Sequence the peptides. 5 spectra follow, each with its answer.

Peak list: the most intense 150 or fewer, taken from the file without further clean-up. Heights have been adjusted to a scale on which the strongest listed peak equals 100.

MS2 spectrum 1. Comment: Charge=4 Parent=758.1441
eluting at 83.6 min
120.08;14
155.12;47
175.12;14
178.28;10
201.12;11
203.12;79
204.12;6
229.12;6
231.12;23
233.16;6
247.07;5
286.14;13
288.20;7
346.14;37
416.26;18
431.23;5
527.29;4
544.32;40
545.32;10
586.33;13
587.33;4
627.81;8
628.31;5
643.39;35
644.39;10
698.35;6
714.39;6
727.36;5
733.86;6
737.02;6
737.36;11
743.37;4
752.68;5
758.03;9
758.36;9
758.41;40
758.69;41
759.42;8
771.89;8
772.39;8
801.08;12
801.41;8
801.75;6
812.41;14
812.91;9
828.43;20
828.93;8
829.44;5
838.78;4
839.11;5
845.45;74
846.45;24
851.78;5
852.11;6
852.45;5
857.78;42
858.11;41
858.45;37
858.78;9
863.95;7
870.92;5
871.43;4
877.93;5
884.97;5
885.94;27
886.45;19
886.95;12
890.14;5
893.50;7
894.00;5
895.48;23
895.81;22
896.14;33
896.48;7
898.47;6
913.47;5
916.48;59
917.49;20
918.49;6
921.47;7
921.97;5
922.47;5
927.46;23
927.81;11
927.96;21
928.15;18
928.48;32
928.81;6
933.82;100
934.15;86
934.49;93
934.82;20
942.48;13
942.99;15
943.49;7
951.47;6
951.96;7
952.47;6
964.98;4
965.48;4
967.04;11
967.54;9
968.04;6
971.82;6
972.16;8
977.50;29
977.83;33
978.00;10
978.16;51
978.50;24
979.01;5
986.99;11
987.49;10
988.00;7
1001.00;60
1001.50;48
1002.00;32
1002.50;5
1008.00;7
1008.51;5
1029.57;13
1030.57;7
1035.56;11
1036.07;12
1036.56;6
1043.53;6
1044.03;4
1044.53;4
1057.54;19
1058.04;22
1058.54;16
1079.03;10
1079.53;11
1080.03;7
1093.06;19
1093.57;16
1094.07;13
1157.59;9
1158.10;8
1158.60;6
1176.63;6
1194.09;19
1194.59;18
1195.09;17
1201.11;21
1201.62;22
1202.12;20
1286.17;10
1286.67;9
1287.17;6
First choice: VMDLGLSEDHFSRPVGLFLASDVQQLR (prob. 99%)
Mods: none
Matched intensity: 72%
Observed mass: 3028.547 Da
Peak labels:
  120.08 immonium F
  175.12 y1
  201.12 int LS
  203.12 a2
  204.12 a2 13C
  229.12 int DL
  231.12 b2
  247.07 int MD
  286.14 int DLG
  288.20 y2
  346.14 b3
  416.26 y3
  527.29 y4-NH3
  544.32 y4
  545.32 y4 13C
  643.39 y5
  644.39 y5 13C
  698.35 b7-H2O
  801.08 y21^3
  801.41 y21^3 13C
  801.75 y21^3 13C2
  838.78 y22^3
  839.11 y22^3 13C
  845.45 y7
  846.45 y7 13C
  857.78 y23^3
  858.11 y23^3 13C
  858.45 y23^3 13C2
  858.78 y23^3 13C3
  870.92 b16^2
  871.43 b16^2 13C
  893.50 y16^2
  894.00 y16^2 13C
  895.48 y24^3
  895.81 y24^3 13C
  896.14 y24^3 13C2
  896.48 y24^3 13C3
  898.47 y8-H2O
  916.48 y8
  917.49 y8 13C
  918.49 y8 13C2
  927.46 b17^2
  927.96 b17^2 13C
  933.82 y25^3
  934.15 y25^3 13C
  934.49 y25^3 13C2
  934.82 y25^3 13C3
  967.04 y17^2
  967.54 y17^2 13C
  968.04 y17^2 13C2
  977.50 y26^3
  977.83 y26^3 13C
  978.16 y26^3 13C2
  978.50 y26^3 13C3
  1001.00 b18^2
  1001.50 b18^2 13C
  1002.00 b18^2 13C2
  1002.50 b18^2 13C3
  1029.57 y9
  1030.57 y9 13C
  1035.56 y18^2
  1036.07 y18^2 13C
  1057.54 b19^2
  1058.04 b19^2 13C
  1058.54 b19^2 13C2
  1093.06 b20^2
  1093.57 b20^2 13C
  1094.07 b20^2 13C2
  1157.59 y20^2
  1158.10 y20^2 13C
  1158.60 y20^2 13C2
  1176.63 y10
  1194.09 b22^2
  1194.59 b22^2 13C
  1195.09 b22^2 13C2
  1201.11 y21^2
  1201.62 y21^2 13C
  1202.12 y21^2 13C2
  1286.17 y23^2
  1286.67 y23^2 13C
  1287.17 y23^2 13C2

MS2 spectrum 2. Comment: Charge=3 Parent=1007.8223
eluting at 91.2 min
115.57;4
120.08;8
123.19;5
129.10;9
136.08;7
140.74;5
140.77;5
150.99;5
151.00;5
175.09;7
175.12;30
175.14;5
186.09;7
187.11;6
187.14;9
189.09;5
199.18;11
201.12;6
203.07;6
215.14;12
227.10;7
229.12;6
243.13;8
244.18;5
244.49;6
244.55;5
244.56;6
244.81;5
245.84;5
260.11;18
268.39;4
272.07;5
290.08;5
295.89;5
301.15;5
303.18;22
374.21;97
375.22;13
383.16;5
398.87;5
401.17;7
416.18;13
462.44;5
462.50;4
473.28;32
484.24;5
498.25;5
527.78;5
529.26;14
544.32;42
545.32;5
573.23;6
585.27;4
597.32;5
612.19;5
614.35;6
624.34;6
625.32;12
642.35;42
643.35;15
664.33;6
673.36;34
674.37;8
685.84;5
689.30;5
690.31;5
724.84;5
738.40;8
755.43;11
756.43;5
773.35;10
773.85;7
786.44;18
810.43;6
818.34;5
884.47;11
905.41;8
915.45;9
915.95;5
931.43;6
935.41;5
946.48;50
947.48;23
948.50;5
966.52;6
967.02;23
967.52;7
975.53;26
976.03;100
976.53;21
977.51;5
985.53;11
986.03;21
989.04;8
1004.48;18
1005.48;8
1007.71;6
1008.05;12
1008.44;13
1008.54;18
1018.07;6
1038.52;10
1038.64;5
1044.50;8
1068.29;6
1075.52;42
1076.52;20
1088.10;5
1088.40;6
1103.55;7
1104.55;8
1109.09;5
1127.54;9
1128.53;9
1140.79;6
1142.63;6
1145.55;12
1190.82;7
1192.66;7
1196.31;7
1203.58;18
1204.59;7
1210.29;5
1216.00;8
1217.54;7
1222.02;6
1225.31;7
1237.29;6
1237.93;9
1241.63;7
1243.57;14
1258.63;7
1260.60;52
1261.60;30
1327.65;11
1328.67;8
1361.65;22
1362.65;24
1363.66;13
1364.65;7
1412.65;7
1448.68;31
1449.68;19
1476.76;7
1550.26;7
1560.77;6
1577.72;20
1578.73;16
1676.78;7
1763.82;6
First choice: LLDSNVIEC[+57.0215]TLSVESTGQEC[+57.0215]LEAVAQR (prob. 99%)
Mods: carbamidomethylation on C9 and carbamidomethylation on C20
Matched intensity: 57%
Observed mass: 3020.445 Da
Peak labels:
  175.12 y1
  186.09 int GQ
  187.11 int SV
  187.14 int TL-CO
  189.09 int ST
  199.18 a2
  201.12 int LS
  203.07 int DS
  215.14 int TL
  229.12 int LD
  243.13 int IE
  272.07 int EC[+57.0215]-H2O
  290.08 int EC[+57.0215]
  301.15 int SNV
  303.18 y2
  374.21 y3
  375.22 y3 13C
  416.18 int DSNV
  473.28 y4
  529.26 y9-H2O^2
  544.32 y5
  545.32 y5 13C
  614.35 a6
  625.32 b6-NH3
  642.35 b6
  643.35 b6 13C
  673.36 y6
  674.37 y6 13C
  724.84 y13^2
  738.40 b7-NH3
  755.43 b7
  756.43 b7 13C
  786.44 y7
  884.47 b8
  946.48 y8
  947.48 y8 13C
  1044.50 b9
  1075.52 y9
  1076.52 y9 13C
  1127.54 b10-H2O
  1128.53 b10-H2O 13C
  1145.55 b10
  1203.58 y10
  1204.59 y10 13C
  1243.57 y11-NH3
  1258.63 b11
  1260.60 y11
  1261.60 y11 13C
  1327.65 b12-H2O
  1328.67 b12-H2O 13C
  1361.65 y12
  1362.65 y12 13C
  1363.66 y12 13C2
  1448.68 y13
  1449.68 y13 13C
  1577.72 y14
  1578.73 y14 13C
  1676.78 y15
  1763.82 y16

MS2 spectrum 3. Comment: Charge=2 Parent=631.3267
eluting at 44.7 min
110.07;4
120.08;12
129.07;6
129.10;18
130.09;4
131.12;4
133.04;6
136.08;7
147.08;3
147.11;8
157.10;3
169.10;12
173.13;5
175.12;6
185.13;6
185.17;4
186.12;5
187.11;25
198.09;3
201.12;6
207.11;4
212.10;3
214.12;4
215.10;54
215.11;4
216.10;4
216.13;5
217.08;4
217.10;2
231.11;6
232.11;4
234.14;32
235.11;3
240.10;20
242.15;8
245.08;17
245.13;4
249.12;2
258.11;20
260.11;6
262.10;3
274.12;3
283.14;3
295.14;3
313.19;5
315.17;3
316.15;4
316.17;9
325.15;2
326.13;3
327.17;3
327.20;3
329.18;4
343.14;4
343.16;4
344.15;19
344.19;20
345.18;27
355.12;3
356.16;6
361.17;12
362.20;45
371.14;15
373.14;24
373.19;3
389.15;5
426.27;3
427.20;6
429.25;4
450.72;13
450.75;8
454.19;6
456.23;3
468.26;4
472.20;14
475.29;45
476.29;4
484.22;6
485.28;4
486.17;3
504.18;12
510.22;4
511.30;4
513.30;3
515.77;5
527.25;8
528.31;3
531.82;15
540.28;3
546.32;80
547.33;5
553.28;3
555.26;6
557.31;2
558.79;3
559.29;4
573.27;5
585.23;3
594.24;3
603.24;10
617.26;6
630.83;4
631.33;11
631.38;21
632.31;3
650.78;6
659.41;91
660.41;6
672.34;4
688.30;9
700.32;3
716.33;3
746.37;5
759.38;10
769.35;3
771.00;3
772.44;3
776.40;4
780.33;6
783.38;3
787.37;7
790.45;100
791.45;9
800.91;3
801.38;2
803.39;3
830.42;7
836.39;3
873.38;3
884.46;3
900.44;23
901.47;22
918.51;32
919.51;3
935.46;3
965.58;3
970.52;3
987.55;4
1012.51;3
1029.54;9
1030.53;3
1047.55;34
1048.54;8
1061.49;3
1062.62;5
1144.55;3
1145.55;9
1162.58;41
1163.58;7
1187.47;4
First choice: VDELC[+57.0215]GALKEK (prob. 90%)
Mods: carbamidomethylation on C5
Matched intensity: 24%
Observed mass: 1260.639 Da
Peak labels:
  129.10 y1-H2O
  130.09 y1-NH3
  133.04 immonium C(cam)
  147.11 y1
  187.11 a2
  215.10 b2
  242.15 int GAL
  316.15 a3
  326.13 b3-H2O
  344.15 b3
  450.75 y8-H2O^2
  515.77 y9-NH3^2
  617.26 b5
  631.33 parent^2
  901.47 y8-NH3
  918.51 y8
  919.51 y8 13C
  1029.54 y9-H2O
  1047.55 y9
  1048.54 y9 13C
  1145.55 y10-NH3
  1162.58 y10
  1163.58 y10 13C

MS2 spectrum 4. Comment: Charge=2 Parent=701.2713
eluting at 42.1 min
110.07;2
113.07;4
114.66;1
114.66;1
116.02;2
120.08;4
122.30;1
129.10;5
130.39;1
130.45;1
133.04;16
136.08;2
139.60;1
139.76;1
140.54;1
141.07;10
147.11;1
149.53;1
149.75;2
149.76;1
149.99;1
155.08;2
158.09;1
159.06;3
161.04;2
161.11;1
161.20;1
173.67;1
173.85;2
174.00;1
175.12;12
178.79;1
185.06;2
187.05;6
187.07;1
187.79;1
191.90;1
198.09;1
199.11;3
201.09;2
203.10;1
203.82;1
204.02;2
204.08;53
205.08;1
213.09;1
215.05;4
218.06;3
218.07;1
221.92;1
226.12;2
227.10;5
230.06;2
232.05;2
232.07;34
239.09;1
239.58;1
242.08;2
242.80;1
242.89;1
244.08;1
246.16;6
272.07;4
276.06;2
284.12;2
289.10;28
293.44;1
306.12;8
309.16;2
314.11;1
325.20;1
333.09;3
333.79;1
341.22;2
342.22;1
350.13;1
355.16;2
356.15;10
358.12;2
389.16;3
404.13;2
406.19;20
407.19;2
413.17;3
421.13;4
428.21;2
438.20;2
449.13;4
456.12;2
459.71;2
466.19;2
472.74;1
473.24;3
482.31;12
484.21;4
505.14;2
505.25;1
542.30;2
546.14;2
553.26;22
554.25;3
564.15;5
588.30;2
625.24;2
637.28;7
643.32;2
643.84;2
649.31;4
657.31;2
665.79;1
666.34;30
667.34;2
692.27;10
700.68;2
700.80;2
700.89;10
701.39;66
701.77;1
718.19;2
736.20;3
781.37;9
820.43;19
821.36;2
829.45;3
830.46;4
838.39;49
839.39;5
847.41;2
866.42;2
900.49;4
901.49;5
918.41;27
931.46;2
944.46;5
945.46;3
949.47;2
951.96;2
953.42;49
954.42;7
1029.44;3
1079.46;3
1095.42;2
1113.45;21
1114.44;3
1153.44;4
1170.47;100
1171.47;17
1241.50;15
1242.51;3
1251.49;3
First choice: C[+57.0215]AGC[+57.0215]DGDLFC[+57.0215]AR (prob. 99%)
Mods: carbamidomethylation on C1, carbamidomethylation on C4 and carbamidomethylation on C10
Matched intensity: 60%
Observed mass: 1400.528 Da
Peak labels:
  120.08 immonium F
  133.04 a1
  158.09 y1-NH3
  175.12 y1
  204.08 a2
  205.08 a2 13C
  218.06 int GC[+57.0215]
  232.07 b2
  246.16 y2
  276.06 int C[+57.0215]D
  289.10 b3
  333.09 int GC[+57.0215]D
  389.16 y3-NH3
  404.13 int AGC[+57.0215]D
  406.19 y3
  407.19 y3 13C
  421.13 a4
  449.13 b4
  546.14 b5-H2O
  553.26 y4
  554.25 y4 13C
  564.15 b5
  649.31 y5-NH3
  666.34 y5
  667.34 y5 13C
  692.27 parent-H2O^2
  718.19 b7-H2O
  736.20 b7
  781.37 y6
  821.36 y7-NH3
  838.39 y7
  839.39 y7 13C
  953.42 y8
  954.42 y8 13C
  1113.45 y9
  1114.44 y9 13C
  1153.44 y10-NH3
  1170.47 y10
  1171.47 y10 13C
  1241.50 y11
  1242.51 y11 13C

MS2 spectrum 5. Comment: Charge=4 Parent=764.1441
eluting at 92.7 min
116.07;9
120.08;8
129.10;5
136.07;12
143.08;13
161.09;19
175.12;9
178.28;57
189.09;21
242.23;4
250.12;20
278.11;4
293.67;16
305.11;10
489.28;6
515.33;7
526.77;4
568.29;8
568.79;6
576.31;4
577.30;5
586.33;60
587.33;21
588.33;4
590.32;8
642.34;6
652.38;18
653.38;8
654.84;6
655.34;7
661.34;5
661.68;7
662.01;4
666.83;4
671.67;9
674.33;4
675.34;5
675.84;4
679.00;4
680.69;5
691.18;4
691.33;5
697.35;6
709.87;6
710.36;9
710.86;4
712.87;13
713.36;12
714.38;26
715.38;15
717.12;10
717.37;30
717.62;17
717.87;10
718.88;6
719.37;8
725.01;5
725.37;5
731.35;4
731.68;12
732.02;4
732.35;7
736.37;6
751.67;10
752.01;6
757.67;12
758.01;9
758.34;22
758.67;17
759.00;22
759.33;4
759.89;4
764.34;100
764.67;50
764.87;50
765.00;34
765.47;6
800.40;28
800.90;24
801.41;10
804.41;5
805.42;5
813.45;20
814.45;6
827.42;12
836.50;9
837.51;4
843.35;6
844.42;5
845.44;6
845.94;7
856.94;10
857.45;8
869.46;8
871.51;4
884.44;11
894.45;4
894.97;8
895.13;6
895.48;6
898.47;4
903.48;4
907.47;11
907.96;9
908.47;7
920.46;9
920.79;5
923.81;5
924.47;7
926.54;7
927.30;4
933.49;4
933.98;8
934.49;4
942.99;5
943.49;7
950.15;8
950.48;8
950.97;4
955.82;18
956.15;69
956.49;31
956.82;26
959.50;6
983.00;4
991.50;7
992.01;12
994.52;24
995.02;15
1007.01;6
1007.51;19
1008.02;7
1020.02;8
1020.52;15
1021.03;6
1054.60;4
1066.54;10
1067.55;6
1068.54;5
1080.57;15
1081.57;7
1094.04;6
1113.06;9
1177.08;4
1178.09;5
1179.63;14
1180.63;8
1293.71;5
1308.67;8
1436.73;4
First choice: STPSSKLEGQGPATLYQEVDEAIHQLVR (prob. 99%)
Mods: none
Matched intensity: 29%
Observed mass: 3052.547 Da
Peak labels:
  136.07 immonium Y
  161.09 a2
  175.12 y1
  189.09 b2
  515.33 y4
  590.32 y10^2
  642.34 int PSSKLE
  652.38 y5
  653.38 y5 13C
  654.84 y11^2
  655.34 y11^2 13C
  661.34 y17^3
  661.68 y17^3 13C
  662.01 y17^3 13C2
  709.87 y12-H2O^2
  710.36 y12-NH3^2
  710.86 y12-NH3^2 13C
  717.12 y26^4
  717.37 y26^4 13C
  717.62 y26^4 13C2
  717.87 y26^4 13C3
  759.89 parent-NH3^4
  800.40 y13^2
  800.90 y13^2 13C
  801.41 y13^2 13C2
  836.50 y7
  837.51 y7 13C
  856.94 y14^2
  857.45 y14^2 13C
  898.47 y15-H2O^2
  907.47 y15^2
  907.96 y15^2 13C
  908.47 y15^2 13C2
  933.98 y16-H2O^2
  934.49 y16-H2O^2 13C
  942.99 y16^2
  943.49 y16^2 13C
  955.82 y26^3
  983.00 y17-NH3^2
  991.50 y17^2
  992.01 y17^2 13C
  1020.02 y18^2
  1020.52 y18^2 13C
  1021.03 y18^2 13C2
  1080.57 y9
  1081.57 y9 13C
  1177.08 y21^2
  1179.63 y10
  1180.63 y10 13C
  1308.67 y11
  1436.73 y12

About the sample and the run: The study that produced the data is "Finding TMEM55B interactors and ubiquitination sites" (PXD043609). Taxon: Homo sapiens. The sample: strain: U2OS; material: cells; genotype: overexpression of TMEM55B-GFP; extract: GFP immunoprecipitation, gel bands. The proteins underwent trypsin digestion. MS instrument: Orbitrap Fusion Lumos | fragmentation: HCD.